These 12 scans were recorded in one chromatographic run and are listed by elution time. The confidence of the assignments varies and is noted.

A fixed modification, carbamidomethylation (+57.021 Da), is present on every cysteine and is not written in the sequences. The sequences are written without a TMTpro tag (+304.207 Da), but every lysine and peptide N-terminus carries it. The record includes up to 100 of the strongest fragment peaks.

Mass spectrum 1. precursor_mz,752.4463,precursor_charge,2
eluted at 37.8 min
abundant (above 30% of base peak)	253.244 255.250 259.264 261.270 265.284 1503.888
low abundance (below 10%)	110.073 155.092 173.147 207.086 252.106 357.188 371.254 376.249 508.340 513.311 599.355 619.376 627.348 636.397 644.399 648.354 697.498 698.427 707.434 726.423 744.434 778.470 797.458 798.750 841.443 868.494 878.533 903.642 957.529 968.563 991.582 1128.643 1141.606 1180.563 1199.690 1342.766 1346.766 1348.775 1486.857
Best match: AHNVAAQGK
Confidence: 90%
PTMs: only the fixed ones
Calculated monoisotopic mass: 1502.8815 Da
Error: -2.3 ppm
Explained intensity: 33%
Bond coverage: 7 of 8
Precursor neutral mass: 1502.878 Da
Fragment matches: 1503.89 [precursor], 110.07 [Imm-H], 778.47 [y5], 797.46 [b5], 726.42 [b4], 627.35 [b3], 707.43 [y4], 513.31 [b2], 1128.64 [y8], 376.25 [b1], 508.34 [y2], 636.40 [y3], 599.36 [a3], 991.58 [y7], 698.43 [a4], 868.49 [b6], 619.38 [y3-NH3]

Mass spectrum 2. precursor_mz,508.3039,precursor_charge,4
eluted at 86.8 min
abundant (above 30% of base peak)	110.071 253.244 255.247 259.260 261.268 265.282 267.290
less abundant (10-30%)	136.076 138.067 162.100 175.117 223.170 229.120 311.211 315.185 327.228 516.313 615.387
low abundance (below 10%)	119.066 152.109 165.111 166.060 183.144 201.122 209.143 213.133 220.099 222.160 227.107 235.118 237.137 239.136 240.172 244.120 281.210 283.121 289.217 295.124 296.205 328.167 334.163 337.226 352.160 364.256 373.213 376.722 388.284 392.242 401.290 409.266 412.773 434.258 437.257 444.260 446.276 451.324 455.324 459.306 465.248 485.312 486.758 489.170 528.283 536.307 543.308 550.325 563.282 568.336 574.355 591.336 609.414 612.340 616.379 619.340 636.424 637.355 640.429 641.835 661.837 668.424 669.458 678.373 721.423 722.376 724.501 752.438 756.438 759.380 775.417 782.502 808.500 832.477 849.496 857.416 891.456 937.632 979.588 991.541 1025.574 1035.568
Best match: SKLEDPHVDIIR
Confidence: 90%
PTMs: only the fixed ones
Calculated monoisotopic mass: 2029.1817 Da
Error: +2.3 ppm
Explained intensity: 16%
Bond coverage: 9 of 11
Protein: Transmembrane protein 43 (Tmem43, G3GS14)
Precursor neutral mass: 2029.186 Da
Fragment matches: 110.07 [Imm-H], 615.39 [y5], 175.12 [y1], 516.31 [y4], 401.29 [y3], 849.50 [y7], 412.77 [b2^2+], 392.24 [b1], 752.44 [y6], 376.72 [y6^2+], 937.63 [b3], 364.26 [a1], 832.48 [y7-NH3]

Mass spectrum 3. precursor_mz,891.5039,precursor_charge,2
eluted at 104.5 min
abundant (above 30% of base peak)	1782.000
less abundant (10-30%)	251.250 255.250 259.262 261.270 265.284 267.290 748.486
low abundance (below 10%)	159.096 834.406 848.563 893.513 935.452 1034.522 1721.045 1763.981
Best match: DGGWNTVPISK
Confidence: 90%
PTMs: only the fixed ones
Calculated monoisotopic mass: 1780.9969 Da
Error: -2.0 ppm
Explained intensity: 48%
Bond coverage: 3 of 10
Precursor neutral mass: 1780.993 Da
Fragment matches: 1782.00 [precursor], 748.49 [y4], 1034.52 [b7], 935.45 [b6], 834.41 [b5]

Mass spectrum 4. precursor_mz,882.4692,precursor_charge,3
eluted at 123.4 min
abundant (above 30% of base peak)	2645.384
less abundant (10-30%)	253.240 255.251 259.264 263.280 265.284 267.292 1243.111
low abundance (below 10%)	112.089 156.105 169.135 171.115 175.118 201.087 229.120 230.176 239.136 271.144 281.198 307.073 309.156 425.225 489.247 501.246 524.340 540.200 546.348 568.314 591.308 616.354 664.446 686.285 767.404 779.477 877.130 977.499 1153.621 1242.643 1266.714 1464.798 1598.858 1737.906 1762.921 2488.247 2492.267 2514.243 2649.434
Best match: PVDEYCIQALPEFDGKR
Confidence: 80%
Precursor neutral mass: 2644.386 Da
Fragment matches: 2645.38 [precursor], 1737.91 [y12], 664.45 [y3], 175.12 [y1], 1464.80 [y10], 616.35 [b3], 568.31 [y7-NH3^2+], 779.48 [y4]

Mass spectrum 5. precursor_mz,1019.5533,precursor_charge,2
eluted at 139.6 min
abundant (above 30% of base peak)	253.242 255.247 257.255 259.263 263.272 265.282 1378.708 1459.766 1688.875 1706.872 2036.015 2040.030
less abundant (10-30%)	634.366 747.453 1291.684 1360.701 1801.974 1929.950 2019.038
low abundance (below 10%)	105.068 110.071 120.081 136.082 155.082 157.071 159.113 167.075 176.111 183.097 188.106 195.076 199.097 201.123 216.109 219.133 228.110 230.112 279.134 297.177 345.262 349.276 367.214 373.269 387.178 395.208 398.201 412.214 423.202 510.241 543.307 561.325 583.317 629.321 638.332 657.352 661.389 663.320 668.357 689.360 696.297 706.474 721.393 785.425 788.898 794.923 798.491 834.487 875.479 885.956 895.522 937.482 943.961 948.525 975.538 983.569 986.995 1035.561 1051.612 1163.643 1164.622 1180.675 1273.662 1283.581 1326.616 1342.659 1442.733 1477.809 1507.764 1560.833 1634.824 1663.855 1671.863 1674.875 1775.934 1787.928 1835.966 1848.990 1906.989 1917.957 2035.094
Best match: LSELSNSQQSVQTLSL
Confidence: 99%
PTMs: only the fixed ones
Calculated monoisotopic mass: 2037.0915 Da
Error: +0.3 ppm
Explained intensity: 33%
Bond coverage: 12 of 15
Precursor neutral mass: 2037.092 Da
Fragment matches: 1688.88 [b13-H2O], 1706.87 [b13], 1459.77 [b11-H2O], 1378.71 [b10], 1360.70 [b10-H2O], 1291.68 [b9], 1801.97 [b14-H2O], 634.37 [b3], 747.45 [b4], 834.49 [b5], 1477.81 [b11], 1035.56 [b7], 948.53 [b6], 561.33 [y5], 201.12 [y2-H2O], 1273.66 [b9-H2O], 543.31 [y5-H2O], 1906.99 [b15], 1163.64 [b8], 219.13 [y2], 875.48 [y8]

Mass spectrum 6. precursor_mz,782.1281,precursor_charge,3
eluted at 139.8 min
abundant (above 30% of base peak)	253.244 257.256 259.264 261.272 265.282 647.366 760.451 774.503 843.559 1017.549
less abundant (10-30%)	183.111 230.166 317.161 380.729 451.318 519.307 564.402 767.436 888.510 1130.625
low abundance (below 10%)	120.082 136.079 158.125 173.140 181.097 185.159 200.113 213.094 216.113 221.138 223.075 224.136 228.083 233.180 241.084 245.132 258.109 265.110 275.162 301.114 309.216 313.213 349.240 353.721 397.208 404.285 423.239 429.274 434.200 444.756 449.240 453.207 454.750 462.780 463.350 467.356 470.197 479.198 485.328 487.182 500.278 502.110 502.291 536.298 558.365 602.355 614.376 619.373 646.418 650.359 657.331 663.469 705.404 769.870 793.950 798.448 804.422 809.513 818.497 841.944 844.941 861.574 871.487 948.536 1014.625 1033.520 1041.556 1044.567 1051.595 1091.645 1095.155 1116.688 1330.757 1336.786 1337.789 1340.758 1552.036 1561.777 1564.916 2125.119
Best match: VDQIQEIVTGNPT(-h2o)VIK
Confidence: 85%
PTMs: dehydration on T13
Calculated monoisotopic mass: 2343.3659 Da
Error: -1.5 ppm
Explained intensity: 26%
Bond coverage: 12 of 15
Precursor neutral mass: 2343.362 Da
Fragment matches: 1017.55 [b6], 760.45 [b4], 843.56 [y5], 647.37 [b3], 1130.63 [b7], 564.40 [y2], 888.51 [b5], 451.32 [y1], 519.31 [b2], 1330.76 [b9], 871.49 [b5-NH3], 1014.63 [y7], 663.47 [y3], 404.29 [b1], 619.37 [a3]

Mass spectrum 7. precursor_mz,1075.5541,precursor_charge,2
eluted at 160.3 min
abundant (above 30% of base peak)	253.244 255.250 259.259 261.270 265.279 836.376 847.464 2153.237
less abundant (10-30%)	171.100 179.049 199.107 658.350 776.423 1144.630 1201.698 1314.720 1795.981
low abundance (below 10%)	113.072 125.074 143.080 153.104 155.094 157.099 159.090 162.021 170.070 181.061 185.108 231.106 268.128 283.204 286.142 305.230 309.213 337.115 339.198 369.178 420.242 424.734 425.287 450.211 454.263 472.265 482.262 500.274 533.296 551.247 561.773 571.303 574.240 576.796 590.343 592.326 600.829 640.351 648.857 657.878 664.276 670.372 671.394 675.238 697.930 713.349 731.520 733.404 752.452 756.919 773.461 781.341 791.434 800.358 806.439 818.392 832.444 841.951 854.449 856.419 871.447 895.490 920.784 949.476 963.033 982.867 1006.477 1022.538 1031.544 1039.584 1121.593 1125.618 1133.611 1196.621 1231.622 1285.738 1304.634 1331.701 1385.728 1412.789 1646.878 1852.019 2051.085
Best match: DVAWAPSIGLPTSTIASC
Confidence: 99%
PTMs: only the fixed ones
Calculated monoisotopic mass: 2149.1050 Da
Error: -5.3 ppm
Explained intensity: 27%
Bond coverage: 11 of 17
Protein: Protein SEC13 homolog (Sec13, G3GX44)
Precursor neutral mass: 2149.094 Da
Fragment matches: 847.46 [b5], 836.38 [y8], 776.42 [b4], 1314.72 [b10], 179.05 [y1], 1795.98 [b15-H2O], 1144.63 [b8], 949.48 [y9], 590.34 [b3], 571.30 [internal PTSTIA], 337.12 [y3], 159.09 [Imm-W], 1031.54 [b7], 420.24 [b1], 551.25 [y5], 1006.48 [y10]

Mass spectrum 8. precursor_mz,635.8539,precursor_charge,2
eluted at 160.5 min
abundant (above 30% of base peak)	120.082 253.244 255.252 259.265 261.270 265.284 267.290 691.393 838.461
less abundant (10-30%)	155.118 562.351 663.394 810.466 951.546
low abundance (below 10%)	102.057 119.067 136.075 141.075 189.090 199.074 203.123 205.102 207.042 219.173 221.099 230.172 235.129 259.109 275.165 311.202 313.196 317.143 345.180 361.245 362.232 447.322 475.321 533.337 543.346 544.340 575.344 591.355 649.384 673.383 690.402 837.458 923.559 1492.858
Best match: GISEFIVMA
Confidence: 99%
PTMs: only the fixed ones
Calculated monoisotopic mass: 1269.6964 Da
Error: -2.4 ppm
Explained intensity: 49%
Bond coverage: 6 of 8
Precursor neutral mass: 1269.693 Da
Fragment matches: 691.39 [b4], 120.08 [Imm-F], 838.46 [b5], 810.47 [a5], 951.55 [b6], 663.39 [a4], 562.35 [b3], 475.32 [b2], 544.34 [b3-H2O], 673.38 [b4-H2O], 362.23 [b1], 447.32 [a2]

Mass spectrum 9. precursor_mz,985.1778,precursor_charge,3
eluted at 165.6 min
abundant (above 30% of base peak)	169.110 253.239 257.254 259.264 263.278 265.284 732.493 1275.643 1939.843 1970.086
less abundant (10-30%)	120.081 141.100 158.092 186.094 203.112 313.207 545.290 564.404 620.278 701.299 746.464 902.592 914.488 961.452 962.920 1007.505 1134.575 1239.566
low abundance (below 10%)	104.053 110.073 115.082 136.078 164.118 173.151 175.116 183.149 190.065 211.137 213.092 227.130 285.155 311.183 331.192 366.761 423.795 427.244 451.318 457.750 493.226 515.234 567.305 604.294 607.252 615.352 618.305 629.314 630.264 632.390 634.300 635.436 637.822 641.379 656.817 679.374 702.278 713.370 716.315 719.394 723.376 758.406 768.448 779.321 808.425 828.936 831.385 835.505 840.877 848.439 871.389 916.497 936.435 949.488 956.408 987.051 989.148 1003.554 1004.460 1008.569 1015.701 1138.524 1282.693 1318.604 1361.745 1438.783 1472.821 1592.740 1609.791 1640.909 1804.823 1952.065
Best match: AGAQSELENALGIGGFGYPAMAAINAR
Confidence: 25%
Precursor neutral mass: 2952.512 Da
Fragment matches: 1275.64 [b10], 914.49 [y9], 158.09 [y1-NH3], 120.08 [Imm-F], 1134.58 [y11], 848.44 [b6], 136.08 [Imm-Y], 175.12 [y1], 104.05 [Imm-M], 615.35 [y6], 719.39 [b5], 457.75 [y9^2+]

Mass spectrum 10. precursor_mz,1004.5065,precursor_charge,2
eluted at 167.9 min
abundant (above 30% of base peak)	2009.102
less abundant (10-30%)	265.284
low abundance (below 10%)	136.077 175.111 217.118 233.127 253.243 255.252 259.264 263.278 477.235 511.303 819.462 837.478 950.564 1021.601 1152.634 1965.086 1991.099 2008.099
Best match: NAFTVLAMTDYPYPT
Confidence: 90%
PTMs: only the fixed ones
Calculated monoisotopic mass: 2006.9984 Da
Error: +0.0 ppm
Explained intensity: 12%
Bond coverage: 6 of 14
Precursor neutral mass: 2006.998 Da
Fragment matches: 217.12 [y2], 136.08 [Imm-Y], 837.48 [b5], 950.56 [b6], 1021.60 [b7], 1152.63 [b8], 819.46 [b5-H2O], 477.24 [y4]

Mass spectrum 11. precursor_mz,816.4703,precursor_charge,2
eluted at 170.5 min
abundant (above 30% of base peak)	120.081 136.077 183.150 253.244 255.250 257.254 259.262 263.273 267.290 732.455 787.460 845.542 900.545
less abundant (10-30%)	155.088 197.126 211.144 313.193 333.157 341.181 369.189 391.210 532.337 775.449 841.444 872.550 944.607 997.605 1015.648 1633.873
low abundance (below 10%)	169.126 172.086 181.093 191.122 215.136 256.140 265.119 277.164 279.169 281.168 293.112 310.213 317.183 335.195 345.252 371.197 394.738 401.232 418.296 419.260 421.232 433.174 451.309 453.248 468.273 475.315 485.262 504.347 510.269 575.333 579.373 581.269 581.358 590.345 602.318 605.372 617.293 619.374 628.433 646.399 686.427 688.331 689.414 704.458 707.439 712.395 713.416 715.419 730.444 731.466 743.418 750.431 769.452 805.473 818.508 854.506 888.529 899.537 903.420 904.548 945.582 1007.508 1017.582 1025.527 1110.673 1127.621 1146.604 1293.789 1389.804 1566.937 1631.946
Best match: LGGSLIVAFEGS(-h2o)PV
Confidence: 75%
Other candidates: LGGSLIVAFE(-h2o)GSPV 15%
The fragments leave the site open.
Protein: Destrin (Dstn, G3GVX2)
Precursor neutral mass: 1630.926 Da
Fragment matches (top candidate): 120.08 [Imm-F], 732.46 [b5], 845.54 [b6], 532.34 [b3], 341.18 [y4], 1015.65 [b8], 944.61 [b7], 197.13 [y2-H2O], 619.37 [b4], 617.29 [y6], 215.14 [y2], 704.46 [a5], 475.32 [b2], 418.30 [b1], 688.33 [y7], 504.35 [a3]

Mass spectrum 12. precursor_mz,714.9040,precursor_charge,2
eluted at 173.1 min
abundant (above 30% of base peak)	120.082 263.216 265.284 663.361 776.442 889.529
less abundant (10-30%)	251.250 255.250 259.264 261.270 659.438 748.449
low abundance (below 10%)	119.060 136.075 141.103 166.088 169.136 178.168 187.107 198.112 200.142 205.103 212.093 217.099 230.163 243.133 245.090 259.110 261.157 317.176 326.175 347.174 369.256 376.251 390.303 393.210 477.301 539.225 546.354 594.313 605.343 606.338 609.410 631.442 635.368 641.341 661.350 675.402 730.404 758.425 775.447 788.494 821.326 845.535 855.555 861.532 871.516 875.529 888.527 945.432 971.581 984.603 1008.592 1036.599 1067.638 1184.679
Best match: ATEGILFFNL
Confidence: 99%
PTMs: only the fixed ones
Calculated monoisotopic mass: 1427.7985 Da
Error: -3.5 ppm
Explained intensity: 49%
Bond coverage: 7 of 9
Precursor neutral mass: 1427.793 Da
Fragment matches: 120.08 [Imm-F], 776.44 [b5], 663.36 [b4], 889.53 [b6], 748.45 [a5], 606.34 [b3], 1036.60 [b7], 376.25 [b1], 477.30 [b2], 393.21 [y3], 261.16 [internal LF], 861.53 [a6], 871.52 [b6-H2O], 758.43 [b5-H2O], 635.37 [a4]

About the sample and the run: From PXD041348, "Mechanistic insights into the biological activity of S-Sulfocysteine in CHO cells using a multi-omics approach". Sample organism: Cricetulus griseus. The sample: run type: fraction series; strain: CHO-K1 GS; material: cells; extract: tryptic peptides, high pH reversed-phase fraction; fraction: fraction 3. The enzyme used for digestion was trypsin. MS/MS acquired on timsTOF Pro.